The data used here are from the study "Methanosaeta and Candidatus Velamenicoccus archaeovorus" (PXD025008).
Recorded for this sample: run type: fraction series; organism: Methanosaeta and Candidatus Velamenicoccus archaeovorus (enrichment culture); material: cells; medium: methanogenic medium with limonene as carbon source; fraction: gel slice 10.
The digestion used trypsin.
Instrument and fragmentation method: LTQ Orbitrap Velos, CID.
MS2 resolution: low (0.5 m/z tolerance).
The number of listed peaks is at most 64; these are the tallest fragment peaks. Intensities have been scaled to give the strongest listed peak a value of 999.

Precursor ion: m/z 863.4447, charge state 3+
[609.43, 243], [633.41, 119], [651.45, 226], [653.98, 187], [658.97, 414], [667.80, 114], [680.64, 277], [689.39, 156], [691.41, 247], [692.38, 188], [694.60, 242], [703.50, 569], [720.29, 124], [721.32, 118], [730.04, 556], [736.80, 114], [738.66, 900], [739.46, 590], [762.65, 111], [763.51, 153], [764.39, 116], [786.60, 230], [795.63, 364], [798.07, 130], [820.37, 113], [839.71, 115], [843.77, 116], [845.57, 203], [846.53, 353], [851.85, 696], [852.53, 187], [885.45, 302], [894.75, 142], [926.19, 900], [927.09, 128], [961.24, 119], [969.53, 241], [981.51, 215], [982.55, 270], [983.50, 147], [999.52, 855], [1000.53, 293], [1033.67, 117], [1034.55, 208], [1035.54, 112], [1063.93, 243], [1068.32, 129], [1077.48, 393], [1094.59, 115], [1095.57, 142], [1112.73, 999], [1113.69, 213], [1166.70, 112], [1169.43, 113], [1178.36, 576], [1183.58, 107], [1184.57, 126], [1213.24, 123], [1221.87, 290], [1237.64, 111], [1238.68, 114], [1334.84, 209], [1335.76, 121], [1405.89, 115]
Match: VLASGNLEHNVTVAALNFSSQAMSK (90%)
Molecular formula: C111H182N32O37S
Precursor mass error: +2.3 ppm
Explained intensity: 58%
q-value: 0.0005
Precursor neutral mass: 2587.312 Da
Order not fixed by the main ion series: V1-V13, A15-L16, S20-Q21, A22-M23
Interpreted peaks: y6-H2O at 633.41, y6 at 651.45, b13-H2O²⁺ at 658.97, b14²⁺ at 703.50, b15-H2O²⁺ at 730.04, y7 at 738.66, b16²⁺ at 795.63, b17²⁺ at 852.53, y8 at 885.45, b18²⁺ at 926.19, b19²⁺ at 969.53, y9-H2O at 981.51, y9-NH3 at 982.55, y9-NH3 13C at 983.50, y9 at 999.52, y9 13C at 1000.53, b21-H2O²⁺ at 1068.32, b21²⁺ at 1077.48, y10 or b22²⁺ at 1112.73, y11-NH3 at 1166.70, b23²⁺ at 1178.36, y11 at 1183.58, b24²⁺ at 1221.87, b13 at 1334.84, b13 13C at 1335.76, b14 at 1405.89